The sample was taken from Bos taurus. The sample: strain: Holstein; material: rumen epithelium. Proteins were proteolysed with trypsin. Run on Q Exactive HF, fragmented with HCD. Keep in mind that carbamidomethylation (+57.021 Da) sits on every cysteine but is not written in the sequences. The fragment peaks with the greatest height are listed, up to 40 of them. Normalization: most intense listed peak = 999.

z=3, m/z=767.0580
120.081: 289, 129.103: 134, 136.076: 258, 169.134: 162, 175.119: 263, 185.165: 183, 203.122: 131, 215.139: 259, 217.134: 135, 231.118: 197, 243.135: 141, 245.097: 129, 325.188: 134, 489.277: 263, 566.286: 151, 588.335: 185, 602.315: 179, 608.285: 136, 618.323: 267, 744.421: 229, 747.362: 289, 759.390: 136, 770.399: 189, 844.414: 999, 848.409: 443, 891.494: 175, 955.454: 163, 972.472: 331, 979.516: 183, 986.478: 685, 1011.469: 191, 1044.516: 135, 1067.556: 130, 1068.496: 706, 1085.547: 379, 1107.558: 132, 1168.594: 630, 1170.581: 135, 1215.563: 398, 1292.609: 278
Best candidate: PM(+15.99)AFKPAPFQPVQPEESQVR (prob. 55%); or P(+15.99)MAFKPAPFQPVQPEESQVR (prob. 30%)
Protein: Alpha-2-macroglobulin like 1 (A2ML1, F1MB32)
Species: Bos taurus
Assigned peaks for the first candidate:
Imm-F	120.081
y1	175.119
b2	245.097
QPV internal	325.188
y4	489.277
b10++	566.286
y5	618.323
y6	747.362
b7	759.390
y7	844.414
y8-NH3	955.454
y8	972.472
b9-NH3	986.478
y10	1168.594